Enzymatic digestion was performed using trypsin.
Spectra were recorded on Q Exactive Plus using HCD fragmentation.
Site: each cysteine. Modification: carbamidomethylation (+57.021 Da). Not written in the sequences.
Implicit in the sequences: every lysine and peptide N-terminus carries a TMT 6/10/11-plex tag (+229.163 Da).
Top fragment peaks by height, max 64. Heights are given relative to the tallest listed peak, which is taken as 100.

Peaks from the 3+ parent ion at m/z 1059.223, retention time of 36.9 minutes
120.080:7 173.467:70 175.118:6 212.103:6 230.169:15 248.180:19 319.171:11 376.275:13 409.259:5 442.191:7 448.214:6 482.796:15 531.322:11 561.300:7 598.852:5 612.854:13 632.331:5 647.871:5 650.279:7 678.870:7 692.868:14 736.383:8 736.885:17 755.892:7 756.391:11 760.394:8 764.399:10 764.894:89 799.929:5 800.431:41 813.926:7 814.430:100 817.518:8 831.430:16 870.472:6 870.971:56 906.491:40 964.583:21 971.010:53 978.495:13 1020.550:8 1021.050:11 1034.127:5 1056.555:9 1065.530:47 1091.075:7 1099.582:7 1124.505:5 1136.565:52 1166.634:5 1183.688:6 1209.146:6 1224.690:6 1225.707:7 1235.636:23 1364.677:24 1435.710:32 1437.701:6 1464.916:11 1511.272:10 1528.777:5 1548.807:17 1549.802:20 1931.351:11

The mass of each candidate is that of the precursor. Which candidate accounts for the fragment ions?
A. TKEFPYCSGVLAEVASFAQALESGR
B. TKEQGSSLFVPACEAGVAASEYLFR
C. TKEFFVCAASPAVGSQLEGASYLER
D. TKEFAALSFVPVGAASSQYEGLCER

It's A: TKEFPYCSGVLAEVASFAQALESGR.

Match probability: 0.99
Fragment ions: 120.08 F immonium; 175.12 y1; 230.17 cleaved tag; 319.17 y3; 409.26 b3(2+); 448.21 y4; 482.80 b4(2+); 531.32 b5(2+); 561.30 y5; 612.85 b6(2+); 632.33 y6; 692.87 b7(2+); 736.38 b8(2+); 755.89 b9-H2O(2+); 756.39 b9-H2O(2+) 13C; 760.39 y7; 764.89 b9(2+); 814.43 b10(2+); 817.52 b3; 831.43 y8; 870.97 b11(2+); 906.49 b12(2+); 964.58 b4; 971.01 b13(2+); 978.50 y9; 1020.55 b14(2+); 1021.05 b14(2+) 13C; 1065.53 y10; 1091.08 b16-NH3(2+); 1099.58 b16(2+); 1136.57 y11; 1224.69 b6; 1235.64 y12; 1364.68 y13; 1435.71 y14; 1528.78 b9; 1548.81 y15; 1549.80 y15 13C